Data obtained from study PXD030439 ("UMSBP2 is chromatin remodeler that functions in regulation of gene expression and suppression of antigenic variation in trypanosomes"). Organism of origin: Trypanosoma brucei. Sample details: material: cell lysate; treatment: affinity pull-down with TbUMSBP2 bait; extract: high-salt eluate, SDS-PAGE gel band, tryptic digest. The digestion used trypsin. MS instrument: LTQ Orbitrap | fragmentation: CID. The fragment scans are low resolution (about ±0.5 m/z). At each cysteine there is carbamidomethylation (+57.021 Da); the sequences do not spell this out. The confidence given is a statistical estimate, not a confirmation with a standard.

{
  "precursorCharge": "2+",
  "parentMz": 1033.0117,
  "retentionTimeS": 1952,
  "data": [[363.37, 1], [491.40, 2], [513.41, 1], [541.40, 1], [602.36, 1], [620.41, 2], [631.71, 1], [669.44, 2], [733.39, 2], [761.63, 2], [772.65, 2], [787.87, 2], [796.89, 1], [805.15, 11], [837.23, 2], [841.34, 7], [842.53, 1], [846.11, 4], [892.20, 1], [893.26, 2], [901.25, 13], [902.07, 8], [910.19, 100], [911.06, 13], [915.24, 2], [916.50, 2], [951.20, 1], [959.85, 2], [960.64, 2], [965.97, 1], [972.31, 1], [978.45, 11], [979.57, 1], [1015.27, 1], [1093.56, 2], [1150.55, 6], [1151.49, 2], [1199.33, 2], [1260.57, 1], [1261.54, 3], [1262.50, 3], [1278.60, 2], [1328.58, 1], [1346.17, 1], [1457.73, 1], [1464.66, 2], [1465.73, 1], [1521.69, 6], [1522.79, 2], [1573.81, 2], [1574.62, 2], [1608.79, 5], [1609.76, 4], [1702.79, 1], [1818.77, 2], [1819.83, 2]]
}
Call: FVPISGWQGDNMIEKSEK (confidence 0.99)
Mods: none
Elemental formula: C92H141N23O29S
Calculated mass: 2063.9986 Da
Share of listed intensity explained: 67%
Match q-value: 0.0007
Assignments:
- 733.39: y6+
- 761.63: y13++
- 805.15: y14++
- 901.25: y16-H2O++
- 910.19: y16++
- 978.45: y8+
- 979.57: y8+ 13C
- 1093.56: y9+
- 1150.55: y10+
- 1151.49: y10+ 13C
- 1261.54: y11-NH3+
- 1521.69: y13+
- 1522.79: y13+ 13C
- 1608.79: y14+
- 1609.76: y14+ 13C
- 1702.79: b15+
- 1818.77: y16+
- 1819.83: y16+ 13C